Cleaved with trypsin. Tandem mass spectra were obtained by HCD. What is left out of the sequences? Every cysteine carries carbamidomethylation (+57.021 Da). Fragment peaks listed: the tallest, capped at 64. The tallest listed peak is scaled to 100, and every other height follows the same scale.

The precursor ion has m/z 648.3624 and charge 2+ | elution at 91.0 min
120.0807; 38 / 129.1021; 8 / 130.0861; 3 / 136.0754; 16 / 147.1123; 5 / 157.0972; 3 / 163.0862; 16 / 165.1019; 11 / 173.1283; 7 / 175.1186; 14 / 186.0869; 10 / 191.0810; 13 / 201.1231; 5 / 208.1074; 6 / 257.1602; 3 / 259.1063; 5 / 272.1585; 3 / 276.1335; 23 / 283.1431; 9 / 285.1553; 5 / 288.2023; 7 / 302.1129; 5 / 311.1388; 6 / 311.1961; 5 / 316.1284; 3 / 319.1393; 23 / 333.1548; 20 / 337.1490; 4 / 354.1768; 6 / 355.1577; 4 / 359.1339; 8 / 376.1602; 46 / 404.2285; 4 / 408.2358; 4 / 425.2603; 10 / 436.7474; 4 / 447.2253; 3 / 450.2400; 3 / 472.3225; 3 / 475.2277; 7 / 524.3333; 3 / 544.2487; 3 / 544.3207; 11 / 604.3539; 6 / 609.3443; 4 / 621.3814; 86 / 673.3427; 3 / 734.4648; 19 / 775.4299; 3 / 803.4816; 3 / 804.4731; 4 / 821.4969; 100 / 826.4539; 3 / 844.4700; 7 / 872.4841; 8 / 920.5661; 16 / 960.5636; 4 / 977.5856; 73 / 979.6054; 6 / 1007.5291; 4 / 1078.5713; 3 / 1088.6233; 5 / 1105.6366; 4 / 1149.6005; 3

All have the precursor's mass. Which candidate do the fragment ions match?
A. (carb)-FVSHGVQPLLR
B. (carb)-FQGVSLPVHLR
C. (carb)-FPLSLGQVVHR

The answer is (carb)-FQGVSLPVHLR, option B. Looking at matched b and y ions, we get 4 for A, 15 for B and 3 for C.

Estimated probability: 99%
Identified fragments: 120.08 -> imm F; 129.10 -> int GV-CO; 157.10 -> int GV; 163.09 -> a1; 173.13 -> int SL-CO; 175.12 -> y1; 186.09 -> int QG; 191.08 -> b1; 201.12 -> int SL; 285.16 -> int QGV; 288.20 -> y2; 302.11 -> b2-NH3; 311.20 -> y5 2+; 319.14 -> b2; 359.13 -> b3-NH3; 376.16 -> b3; 408.24 -> y3-NH3; 425.26 -> y3; 475.23 -> b4; 524.33 -> y4; 544.25 -> b5-H2O; 544.32 -> y10-H2O 2+; 604.35 -> y5-NH3; 621.38 -> y5; 734.46 -> y6; 803.48 -> y7-H2O; 804.47 -> y7-NH3; 821.50 -> y7; 920.57 -> y8; 960.56 -> y9-NH3; 977.59 -> y9; 1088.62 -> y10-NH3; 1105.64 -> y10